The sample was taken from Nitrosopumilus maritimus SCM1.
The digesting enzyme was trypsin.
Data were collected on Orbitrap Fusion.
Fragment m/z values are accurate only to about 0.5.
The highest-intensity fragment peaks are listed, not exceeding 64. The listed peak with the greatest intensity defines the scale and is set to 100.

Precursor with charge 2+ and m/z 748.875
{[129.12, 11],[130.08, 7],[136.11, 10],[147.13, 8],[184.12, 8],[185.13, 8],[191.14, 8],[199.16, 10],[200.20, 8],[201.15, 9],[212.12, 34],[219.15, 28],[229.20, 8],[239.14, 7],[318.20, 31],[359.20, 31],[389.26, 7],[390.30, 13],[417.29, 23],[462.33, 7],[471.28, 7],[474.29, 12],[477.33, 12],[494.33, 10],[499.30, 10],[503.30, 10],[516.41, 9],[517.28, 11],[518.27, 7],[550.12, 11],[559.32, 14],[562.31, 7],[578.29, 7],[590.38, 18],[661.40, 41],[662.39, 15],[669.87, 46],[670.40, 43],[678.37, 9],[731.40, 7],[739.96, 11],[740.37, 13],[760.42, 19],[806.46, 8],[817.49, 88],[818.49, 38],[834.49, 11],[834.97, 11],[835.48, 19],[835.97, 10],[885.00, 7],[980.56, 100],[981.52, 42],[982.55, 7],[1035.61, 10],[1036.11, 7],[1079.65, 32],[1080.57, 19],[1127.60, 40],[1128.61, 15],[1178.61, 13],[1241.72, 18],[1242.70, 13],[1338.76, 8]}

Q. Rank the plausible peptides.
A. GTPNFYGVASLNEK, 99%

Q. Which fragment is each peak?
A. 129.12 is y1-H2O+, 136.11 is imm Y, 147.13 is y1+, 239.14 is b3-NH3+, 390.30 is y3+, 499.30 is b5-H2O+, 503.30 is y4+, 517.28 is b5+, 590.38 is y5+, 661.40 is y6+, 669.87 is y12++, 739.96 is precursor-H2O++, 760.42 is y7+, 817.49 is y8+, 818.49 is y8+ isotope, 980.56 is y9+, 981.52 is y9+ isotope, 1127.60 is y10+, 1128.61 is y10+ isotope, 1241.72 is y11+, 1242.70 is y11+ isotope, 1338.76 is y12+